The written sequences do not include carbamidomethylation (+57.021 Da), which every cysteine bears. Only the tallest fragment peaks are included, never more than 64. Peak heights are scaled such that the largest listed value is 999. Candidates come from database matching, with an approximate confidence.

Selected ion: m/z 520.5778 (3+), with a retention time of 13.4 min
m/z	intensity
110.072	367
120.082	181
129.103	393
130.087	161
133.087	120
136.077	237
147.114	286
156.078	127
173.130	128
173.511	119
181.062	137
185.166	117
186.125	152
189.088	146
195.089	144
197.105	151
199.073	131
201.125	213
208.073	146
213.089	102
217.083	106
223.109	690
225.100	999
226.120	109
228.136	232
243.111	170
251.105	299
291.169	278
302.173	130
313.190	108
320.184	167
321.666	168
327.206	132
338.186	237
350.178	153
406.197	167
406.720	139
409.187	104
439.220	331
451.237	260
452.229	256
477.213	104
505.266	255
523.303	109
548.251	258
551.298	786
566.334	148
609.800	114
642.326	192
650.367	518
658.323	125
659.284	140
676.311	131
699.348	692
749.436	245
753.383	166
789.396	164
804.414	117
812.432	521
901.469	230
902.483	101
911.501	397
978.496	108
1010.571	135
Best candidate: EDPDTTPPKDMWK 85%; another sequence or form 15%
Matched intensity: 15% | Cleavages seen: 5 of 12 | Protein's organism: Saccharomyces cerevisiae | Neutral mass: 1558.712 Da | Peptide ends: one end was not made by the enzyme | Residues the ladder does not order: E1-D2, D4-T6, P8-W12
Peak labels: 129.103 is y1-18, 130.087 is y1-17, 147.114 is y1, 217.083 is a2, 439.220 is y11^3, 451.237 is y7^2, 609.800 is y10^2, 658.323 is y11^2, 804.414 is y6, 901.469 is y7

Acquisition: Source species: Saccharomyces cerevisiae. Yeast OrthoRep populations carrying the Arabidopsis methionine synthases AtMS1 or AtMS2 were continuously evolved under rising selenomethionine in methionine-free medium. Label-free untargeted proteomics compared evolved with unevolved (starter) populations of each enzyme to assess target enzyme abundance and host methionine metabolic adaptation. The sample: method: nano C18 LC, Orbitrap Fusion DDA, label-free. Proteolysis was carried out with trypsin. Fragmentation technique: HCD.